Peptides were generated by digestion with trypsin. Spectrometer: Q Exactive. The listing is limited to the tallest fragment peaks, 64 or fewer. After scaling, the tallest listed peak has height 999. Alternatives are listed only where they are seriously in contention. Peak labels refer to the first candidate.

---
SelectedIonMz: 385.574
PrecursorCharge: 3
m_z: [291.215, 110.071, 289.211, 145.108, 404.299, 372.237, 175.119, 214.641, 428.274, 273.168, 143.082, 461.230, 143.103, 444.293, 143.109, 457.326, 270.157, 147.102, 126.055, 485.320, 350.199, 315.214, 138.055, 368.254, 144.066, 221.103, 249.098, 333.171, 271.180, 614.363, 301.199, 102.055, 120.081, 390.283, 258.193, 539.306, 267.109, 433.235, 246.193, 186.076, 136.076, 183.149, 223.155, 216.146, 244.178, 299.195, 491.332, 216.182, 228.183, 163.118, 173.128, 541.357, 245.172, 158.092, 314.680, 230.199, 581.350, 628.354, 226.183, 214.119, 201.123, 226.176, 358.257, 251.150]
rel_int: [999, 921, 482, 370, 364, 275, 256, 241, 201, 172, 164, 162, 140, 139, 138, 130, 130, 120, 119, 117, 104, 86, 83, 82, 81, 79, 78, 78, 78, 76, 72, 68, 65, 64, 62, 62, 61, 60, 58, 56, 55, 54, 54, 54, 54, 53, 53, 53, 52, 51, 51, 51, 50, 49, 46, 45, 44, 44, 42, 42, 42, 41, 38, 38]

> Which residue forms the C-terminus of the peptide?
K, lysine.

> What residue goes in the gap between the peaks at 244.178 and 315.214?
The residue matching the gap of 71.036 is alanine (A), residue mass 71.037.

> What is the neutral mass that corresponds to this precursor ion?
With 1.00728 as the proton mass, (m/z − 1.00728) × 3 = 1153.700 Da.

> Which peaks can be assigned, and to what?
291.215 = y1 | 110.071 = immonium H | 145.108 = cleaved tag | 404.299 = y2 | 372.237 = b3 | 457.326 = a4 | 485.320 = b4 | 315.214 = b2 | 271.180 = y3^2 | 614.363 = b5 | 102.055 = immonium E | 244.178 = b1 | 216.182 = a1 | 541.357 = y3

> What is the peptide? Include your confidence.
[iTRAQ4plex]-VAGLEHLK[iTRAQ4plex]
Probability: 0.99

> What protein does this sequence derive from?
Golgb1 protein (Golgb1, B2RWW2), residues 1370 to 1377.

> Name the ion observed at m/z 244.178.
At m/z 244.178: b1, corresponding to the first residue (V), charge 1+.